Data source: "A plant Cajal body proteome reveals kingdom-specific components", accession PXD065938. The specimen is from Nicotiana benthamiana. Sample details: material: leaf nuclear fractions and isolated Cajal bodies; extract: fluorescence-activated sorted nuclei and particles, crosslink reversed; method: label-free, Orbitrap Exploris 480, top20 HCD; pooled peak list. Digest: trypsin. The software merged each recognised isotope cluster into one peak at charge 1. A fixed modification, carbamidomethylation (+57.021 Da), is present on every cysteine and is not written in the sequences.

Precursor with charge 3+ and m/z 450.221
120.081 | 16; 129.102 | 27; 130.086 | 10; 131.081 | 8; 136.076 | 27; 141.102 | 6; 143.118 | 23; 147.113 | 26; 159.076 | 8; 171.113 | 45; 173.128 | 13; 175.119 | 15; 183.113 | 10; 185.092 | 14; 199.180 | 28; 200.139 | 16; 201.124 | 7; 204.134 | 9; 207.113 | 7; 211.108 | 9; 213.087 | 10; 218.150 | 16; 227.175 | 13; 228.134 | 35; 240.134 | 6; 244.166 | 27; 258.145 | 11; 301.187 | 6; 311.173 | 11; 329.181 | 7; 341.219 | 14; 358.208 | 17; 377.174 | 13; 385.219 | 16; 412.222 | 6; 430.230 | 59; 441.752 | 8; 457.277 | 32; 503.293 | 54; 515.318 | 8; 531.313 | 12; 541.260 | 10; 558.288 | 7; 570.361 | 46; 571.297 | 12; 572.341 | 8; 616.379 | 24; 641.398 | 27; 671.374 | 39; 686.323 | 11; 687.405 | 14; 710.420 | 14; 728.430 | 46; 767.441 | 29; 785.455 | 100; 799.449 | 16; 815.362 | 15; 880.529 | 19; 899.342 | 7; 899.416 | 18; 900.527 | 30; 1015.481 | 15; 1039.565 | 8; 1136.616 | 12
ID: VAYSIEDAHSTR
Chance of being right: 90%
Also possible: -
Molecular formula: C57H89N17O21
Theoretical neutral mass: 1347.6419 Da
Matched intensity: 13%
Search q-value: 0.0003
Peaks accounted for: 175.119 = y1; 571.297 = y5; 686.323 = y6; 815.362 = y7; 1015.481 = y9; 171.113 = b2; 143.118 = a2; 136.076 = immonium Y